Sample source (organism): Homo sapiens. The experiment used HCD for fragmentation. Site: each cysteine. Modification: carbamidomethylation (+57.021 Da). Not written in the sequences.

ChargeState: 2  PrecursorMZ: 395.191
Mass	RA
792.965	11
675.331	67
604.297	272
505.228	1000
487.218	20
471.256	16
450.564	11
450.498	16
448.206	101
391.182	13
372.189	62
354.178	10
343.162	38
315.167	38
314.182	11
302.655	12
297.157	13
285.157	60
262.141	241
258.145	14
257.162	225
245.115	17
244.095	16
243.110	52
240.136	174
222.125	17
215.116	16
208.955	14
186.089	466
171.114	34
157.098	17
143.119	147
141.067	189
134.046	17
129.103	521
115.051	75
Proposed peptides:
#1 GGAVGGEKD (0.99)
PTMs: none; Elemental formula: C31H52N10O14; Explained intensity: 91%; Protein match: Galactosylgalactosylxylosylprotein 3-beta-glucuronosyltransferase 3 (B3GAT3, O94766); Position in protein: 172-180; Residues the ladder does not order: none
Annotation:
y5: 505.23
internal-VG-CO: 129.10
b3: 186.09
y6: 604.30
y2: 262.14
a4: 257.16
internal-EK-H2O: 240.14
internal-AV-CO: 143.12
y4: 448.21
b2: 115.05
y7: 675.33
internal-GGEK: 372.19
b4: 285.16
internal-VGGE: 343.16
internal-GEK: 315.17
internal-AV: 171.11
y5-H2O: 487.22
y1: 134.05
y2-NH3: 245.12
internal-VG: 157.10
internal-GGE: 244.10
internal-EK: 258.15
internal-GEK-H2O: 297.16
y3: 391.18
y6^2+: 302.66